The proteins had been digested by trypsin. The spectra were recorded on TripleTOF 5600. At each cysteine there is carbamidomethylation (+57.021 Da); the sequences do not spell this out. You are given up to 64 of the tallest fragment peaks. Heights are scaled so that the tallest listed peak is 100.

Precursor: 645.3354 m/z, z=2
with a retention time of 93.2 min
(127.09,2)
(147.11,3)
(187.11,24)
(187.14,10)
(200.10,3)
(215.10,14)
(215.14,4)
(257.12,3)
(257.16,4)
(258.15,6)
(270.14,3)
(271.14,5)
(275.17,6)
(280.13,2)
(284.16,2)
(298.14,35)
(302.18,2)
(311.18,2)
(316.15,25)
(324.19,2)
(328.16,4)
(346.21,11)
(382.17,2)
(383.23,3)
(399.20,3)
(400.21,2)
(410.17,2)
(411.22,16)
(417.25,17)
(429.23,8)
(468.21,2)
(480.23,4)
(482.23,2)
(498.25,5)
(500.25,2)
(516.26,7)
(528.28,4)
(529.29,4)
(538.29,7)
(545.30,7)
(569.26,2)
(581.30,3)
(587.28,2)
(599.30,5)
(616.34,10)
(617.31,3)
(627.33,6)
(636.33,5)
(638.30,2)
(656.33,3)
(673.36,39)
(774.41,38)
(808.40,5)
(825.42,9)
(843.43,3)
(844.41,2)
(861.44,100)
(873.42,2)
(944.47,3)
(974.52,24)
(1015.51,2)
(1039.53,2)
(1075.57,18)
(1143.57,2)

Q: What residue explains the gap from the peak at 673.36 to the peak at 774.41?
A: The distance between the peaks is 101.05, which fits the residue mass of threonine (T), 101.05.

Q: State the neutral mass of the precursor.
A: Take the m/z, subtract 1.00728, multiply what remains by 2, and you get 1288.656 Da.

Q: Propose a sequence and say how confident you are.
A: DVTLSTGAQAAQK
Confidence: almost certain
Next best: -

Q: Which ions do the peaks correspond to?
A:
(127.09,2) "?"
(147.11,3) "y1"
(187.11,24) "a2"
(187.14,10) "int. TL-CO"
(200.10,3) "int. AQ"
(215.10,14) "b2"
(215.14,4) "int. TL"
(257.12,3) "?"
(257.16,4) "y2-H2O"
(258.15,6) "y2-NH3"
(270.14,3) "?"
(271.14,5) "int. AQA"
(275.17,6) "y2"
(280.13,2) "?"
(284.16,2) "?"
(298.14,35) "b3-H2O"
(302.18,2) "?"
(311.18,2) "?"
(316.15,25) "b3"
(324.19,2) "?"
(328.16,4) "int. GAQA"
(346.21,11) "y3"
(382.17,2) "?"
(383.23,3) "?"
(399.20,3) "int. QAAQ"
(400.21,2) "?"
(410.17,2) "?"
(411.22,16) "b4-H2O"
(417.25,17) "y4"
(429.23,8) "b4"
(468.21,2) "?"
(480.23,4) "?"
(482.23,2) "?"
(498.25,5) "b5-H2O"
(500.25,2) "?"
(516.26,7) "b5"
(528.28,4) "y5-NH3"
(529.29,4) "y11-H2O++"
(538.29,7) "y11++"
(545.30,7) "y5"
(569.26,2) "?"
(581.30,3) "?"
(587.28,2) "?"
(599.30,5) "b6-H2O"
(616.34,10) "y6"
(617.31,3) "b6"
(627.33,6) "?"
(636.33,5) "parent-H2O++"
(638.30,2) "?"
(656.33,3) "b7-H2O"
(673.36,39) "y7"
(774.41,38) "y8"
(808.40,5) "?"
(825.42,9) "?"
(843.43,3) "y9-H2O"
(844.41,2) "y9-NH3"
(861.44,100) "y9"
(873.42,2) "b9"
(944.47,3) "b10"
(974.52,24) "y10"
(1015.51,2) "b11"
(1039.53,2) "?"
(1075.57,18) "y11"
(1143.57,2) "b12"

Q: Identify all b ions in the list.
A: b2, b3, b4, b5, b6, b9, b10, b11 and b12.

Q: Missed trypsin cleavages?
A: Missed cleavages: none.

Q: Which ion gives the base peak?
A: m/z 861.44 represents y9, namely the last 9 residues (STGAQAAQK), charge 1+.

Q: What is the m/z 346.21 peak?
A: Peak m/z 346.21 -> y3: the last 3 residues (AQK), charge 1+.